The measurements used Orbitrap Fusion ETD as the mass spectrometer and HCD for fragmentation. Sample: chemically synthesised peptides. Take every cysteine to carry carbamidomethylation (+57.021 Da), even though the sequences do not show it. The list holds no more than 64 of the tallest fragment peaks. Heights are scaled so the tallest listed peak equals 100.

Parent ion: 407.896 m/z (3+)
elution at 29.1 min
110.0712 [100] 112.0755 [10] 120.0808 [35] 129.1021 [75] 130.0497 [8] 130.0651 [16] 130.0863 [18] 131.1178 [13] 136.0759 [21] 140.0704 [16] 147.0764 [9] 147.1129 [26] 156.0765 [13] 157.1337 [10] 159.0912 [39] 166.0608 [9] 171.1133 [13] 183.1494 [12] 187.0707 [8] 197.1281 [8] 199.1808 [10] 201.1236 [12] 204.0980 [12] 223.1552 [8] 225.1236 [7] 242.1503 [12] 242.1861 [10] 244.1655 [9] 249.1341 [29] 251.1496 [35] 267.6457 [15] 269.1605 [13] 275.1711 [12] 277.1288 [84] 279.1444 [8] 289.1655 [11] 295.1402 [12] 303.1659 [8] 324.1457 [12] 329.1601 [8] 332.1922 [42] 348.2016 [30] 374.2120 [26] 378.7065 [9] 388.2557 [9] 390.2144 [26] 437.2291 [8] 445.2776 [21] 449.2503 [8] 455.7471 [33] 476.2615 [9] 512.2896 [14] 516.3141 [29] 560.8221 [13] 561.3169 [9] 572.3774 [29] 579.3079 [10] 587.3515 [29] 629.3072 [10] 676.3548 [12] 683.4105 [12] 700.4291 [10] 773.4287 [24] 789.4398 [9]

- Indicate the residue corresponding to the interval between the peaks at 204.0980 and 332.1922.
  The residue matching the gap of 128.0942 is lysine (K), residue mass 128.0950.

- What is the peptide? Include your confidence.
  TPLHWAAIKGQ (prob. 99%)

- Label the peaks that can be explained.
  - 147.0764: y1
- 204.0980: y2
- 332.1922: y3
- 445.2776: y4
- 516.3141: y5
- 587.3515: y6
- 773.4287: y7
- 455.7471: y8^2+
- 512.2896: y9^2+
- 560.8221: y10^2+
- 374.2120: y10^3+
- 449.2503: b4
- 130.0497: y1-17
- 187.0707: y2-17
- 378.7065: y7-17^2+
- 171.1133: a2
- 329.1601: WAA internal
- 348.2016: PLH internal
- 437.2291: LHW internal
- 676.3548: PLHWAA internal
- 110.0712: imm H
- 159.0912: imm W
- 561.3169: y10^2+ isotope